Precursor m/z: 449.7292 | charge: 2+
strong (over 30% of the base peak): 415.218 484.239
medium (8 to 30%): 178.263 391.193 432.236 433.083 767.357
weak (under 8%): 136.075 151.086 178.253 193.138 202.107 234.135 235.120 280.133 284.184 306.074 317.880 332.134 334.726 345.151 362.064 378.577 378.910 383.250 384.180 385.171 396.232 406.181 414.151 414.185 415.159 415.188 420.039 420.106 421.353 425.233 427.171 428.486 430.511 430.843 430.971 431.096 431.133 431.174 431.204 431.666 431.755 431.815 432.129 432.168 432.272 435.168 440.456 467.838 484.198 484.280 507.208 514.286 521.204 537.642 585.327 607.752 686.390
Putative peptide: SPEAVGPEL, probable, 95%
Monoisotopic mass: 897.4444 Da; Precursor mass error: -0.6 ppm; Cleavages seen: 4 of 8; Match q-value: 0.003; Taxon: Homo sapiens; Order taken from the database: S1-E3, G6-E8
Peak identities: 385.171: b4, 415.218: y4, 484.239: b5, 514.286: y5, 585.327: y6, 767.357: b8

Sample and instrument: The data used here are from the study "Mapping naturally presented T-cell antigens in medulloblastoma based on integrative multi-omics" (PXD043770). The sample analysed here came from Homo sapiens. Conditions of this sample: material: brain tumor tissue; clinical group: medulloblastoma; extract: HLA class I immunoprecipitation (W6/32). Enzyme: none (no digestion step). Measured on Orbitrap Fusion Lumos (CID).